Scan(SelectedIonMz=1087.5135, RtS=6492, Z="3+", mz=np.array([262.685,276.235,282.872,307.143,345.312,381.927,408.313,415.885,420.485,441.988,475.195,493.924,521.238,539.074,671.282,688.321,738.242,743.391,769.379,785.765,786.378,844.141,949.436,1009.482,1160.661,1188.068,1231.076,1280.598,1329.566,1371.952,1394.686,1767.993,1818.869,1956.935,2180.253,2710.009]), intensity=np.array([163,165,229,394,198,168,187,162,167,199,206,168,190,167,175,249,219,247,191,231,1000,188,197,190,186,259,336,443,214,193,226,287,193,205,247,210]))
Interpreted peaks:
ion	m/z
y2	307.143
y4	521.238
y7	786.378
y8	949.436
y11	1280.598
b4	475.195
b7-NH3	671.282
Hits: {"VNTC(cam)GGVLSDSNGALTSPLHPSFYPPAVDC(cam)K": "60%", "another sequence or form": "40%"}

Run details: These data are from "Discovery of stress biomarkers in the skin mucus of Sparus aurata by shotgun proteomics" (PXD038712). Sample source (organism): Sparus aurata. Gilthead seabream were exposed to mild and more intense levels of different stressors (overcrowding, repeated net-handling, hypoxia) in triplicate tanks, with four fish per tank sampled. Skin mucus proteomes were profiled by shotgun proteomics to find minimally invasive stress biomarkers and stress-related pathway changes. Recorded for this sample: material: skin mucus; treatment: hypoxia. Enzymatic digestion was performed using trypsin. The spectra were recorded on Q Exactive.